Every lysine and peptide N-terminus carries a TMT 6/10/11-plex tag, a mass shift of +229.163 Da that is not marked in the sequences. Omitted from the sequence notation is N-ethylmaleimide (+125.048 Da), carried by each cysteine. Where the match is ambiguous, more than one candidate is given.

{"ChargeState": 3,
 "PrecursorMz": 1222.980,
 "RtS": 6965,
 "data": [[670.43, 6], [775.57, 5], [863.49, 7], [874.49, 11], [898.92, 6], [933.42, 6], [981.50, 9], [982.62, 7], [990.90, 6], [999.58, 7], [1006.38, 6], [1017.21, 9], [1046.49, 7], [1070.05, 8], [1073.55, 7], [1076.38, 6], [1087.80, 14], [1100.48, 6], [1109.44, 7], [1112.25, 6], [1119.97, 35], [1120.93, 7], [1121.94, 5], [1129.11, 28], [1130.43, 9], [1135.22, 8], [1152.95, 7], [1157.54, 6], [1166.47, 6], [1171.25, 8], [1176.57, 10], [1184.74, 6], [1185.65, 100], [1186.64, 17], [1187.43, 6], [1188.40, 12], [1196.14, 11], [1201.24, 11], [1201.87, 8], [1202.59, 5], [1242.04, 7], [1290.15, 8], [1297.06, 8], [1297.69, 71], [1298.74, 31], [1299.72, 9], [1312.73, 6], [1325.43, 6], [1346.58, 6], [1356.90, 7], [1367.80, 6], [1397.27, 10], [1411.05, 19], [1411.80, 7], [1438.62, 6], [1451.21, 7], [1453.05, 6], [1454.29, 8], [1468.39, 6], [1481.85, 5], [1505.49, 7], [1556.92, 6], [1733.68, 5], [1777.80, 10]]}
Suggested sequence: EVESVTPEHCIFASNTSALPINQIAAVS[Formyl]K (0.35) / something unlisted (0.65)
Measured neutral mass: 3665.918 Da
Labelled peaks: b12^2+ at 863.49, b6 at 874.49, b15^2+ at 999.58, y8 at 1087.80, b8 at 1100.48, b18-H2O^2+ at 1119.97, b18^2+ at 1129.11, b19-H2O^2+ at 1176.57, b19^2+ at 1185.65, y10 at 1297.69, y10 M+1 at 1298.74, y23^2+ at 1397.27, y11 at 1411.05, b23^2+ at 1411.80, b24^2+ at 1468.39, y12 at 1481.85

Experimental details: Taxonomy: Mus musculus. The digestion used trypsin. Data were collected with CID fragmentation on LTQ Orbitrap Velos. Fragment m/z values are accurate only to about 0.5.